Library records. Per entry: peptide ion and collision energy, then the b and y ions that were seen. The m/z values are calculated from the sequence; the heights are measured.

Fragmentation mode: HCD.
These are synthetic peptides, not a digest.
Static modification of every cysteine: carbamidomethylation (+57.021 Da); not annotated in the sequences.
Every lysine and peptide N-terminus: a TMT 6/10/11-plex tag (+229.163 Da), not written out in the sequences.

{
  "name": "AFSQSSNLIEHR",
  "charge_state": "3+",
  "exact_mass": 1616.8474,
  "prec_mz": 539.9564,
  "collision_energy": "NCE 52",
  "msms": [[156.593,2,"y2++"],[175.119,62,"y1"],[301.207,100,"b1"],[312.178,50,"y2"],[441.220,15,"y3"],[448.276,71,"b2"],[535.308,37,"b3"],[554.305,12,"y4"],[663.366,13,"b4"],[667.389,3,"y5"],[750.398,4,"b5"],[781.432,3,"y6"],[837.430,1,"b6"],[951.473,2,"b7"]]
}

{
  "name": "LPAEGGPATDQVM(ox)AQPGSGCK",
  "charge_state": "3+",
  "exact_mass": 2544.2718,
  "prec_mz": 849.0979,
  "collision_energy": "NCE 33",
  "msms": [[343.254,16,"b1"],[376.276,9,"y1"],[417.721,30,"y6++"],[511.344,5,"b3"],[536.306,4,"y2"],[593.328,10,"y3"],[640.387,10,"b4"],[680.360,7,"y4"],[697.408,5,"b5"],[737.381,10,"y5"],[754.430,22,"b6"],[834.434,100,"y6"],[922.520,14,"b8"],[962.493,4,"y7"],[1023.567,6,"b9"],[1033.530,5,"y8"],[1138.594,9,"b10"],[1180.565,3,"y9"],[1266.653,9,"b11"],[1365.721,5,"b12"]]
}

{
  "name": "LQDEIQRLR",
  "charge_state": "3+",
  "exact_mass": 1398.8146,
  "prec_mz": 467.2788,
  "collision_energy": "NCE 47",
  "msms": [[175.119,100,"y1"],[286.685,2,"y4++"],[288.203,32,"y2"],[343.254,74,"b1"],[407.748,5,"y6++"],[465.262,3,"y7++"],[471.313,41,"b2"],[572.363,2,"y4"],[586.340,84,"b3"],[685.447,2,"y5"],[715.382,14,"b4"]]
}

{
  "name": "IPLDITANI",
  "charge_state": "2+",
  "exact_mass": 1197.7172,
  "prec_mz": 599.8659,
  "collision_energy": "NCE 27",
  "msms": [[132.102,5,"y1"],[246.145,70,"y2"],[317.182,13,"y3"],[343.254,25,"b1"],[418.230,5,"y4"],[553.391,15,"b3"],[668.418,100,"b4"],[781.502,100,"b5"],[856.477,2,"y8"],[882.550,53,"b6"],[953.587,75,"b7"],[1067.630,15,"b8"]]
}

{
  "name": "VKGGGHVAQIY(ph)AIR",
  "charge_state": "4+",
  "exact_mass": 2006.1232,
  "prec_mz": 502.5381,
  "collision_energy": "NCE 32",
  "msms": [[175.119,8,"y1"],[288.203,2,"y2"],[332.211,31,"b6+++"],[358.181,3,"y5++"],[359.240,4,"y3"],[365.234,10,"b7+++"],[388.913,14,"b8+++"],[422.210,2,"y6++"],[429.284,21,"b5++"],[431.599,13,"b9+++"],[441.219,2,"y12+++"],[457.728,1,"y7++"],[469.294,2,"b10+++"],[497.814,100,"b6++"],[547.348,12,"b7++"],[550.304,2,"b11+++"],[573.983,2,"b12+++"],[582.866,13,"b8++"],[602.270,17,"y4"],[646.896,6,"b9++"],[715.354,16,"y5"],[843.412,4,"y6"],[914.450,17,"y7"],[1013.518,2,"y8"]]
}

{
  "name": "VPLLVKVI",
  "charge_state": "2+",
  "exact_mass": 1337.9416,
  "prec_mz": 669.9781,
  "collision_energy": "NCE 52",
  "msms": [[231.170,49,"y2"],[329.239,100,"b1"],[426.291,13,"b2"],[457.336,17,"y6++"],[539.375,24,"b3"],[588.428,20,"y3"],[652.460,10,"b4"],[687.497,10,"y4"],[751.528,2,"b5"],[800.581,3,"y5"],[913.665,1,"y6"],[1010.718,1,"y7"]]
}

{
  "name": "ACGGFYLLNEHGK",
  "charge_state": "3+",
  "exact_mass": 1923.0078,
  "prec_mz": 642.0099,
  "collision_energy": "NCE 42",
  "msms": [[285.682,29,"y3++"],[301.207,13,"b1"],[376.276,23,"y1"],[407.224,3,"y5++"],[433.297,100,"y2"],[461.238,8,"b2"],[463.766,1,"y6++"],[518.259,7,"b3"],[570.356,31,"y3"],[575.281,45,"b4"],[699.399,7,"y4"],[722.349,73,"b5"],[813.442,9,"y5"],[885.413,42,"b6"],[926.526,3,"y6"],[998.497,12,"b7"],[1039.610,1,"y7"],[1111.581,2,"b8"],[1225.624,1,"b9"]]
}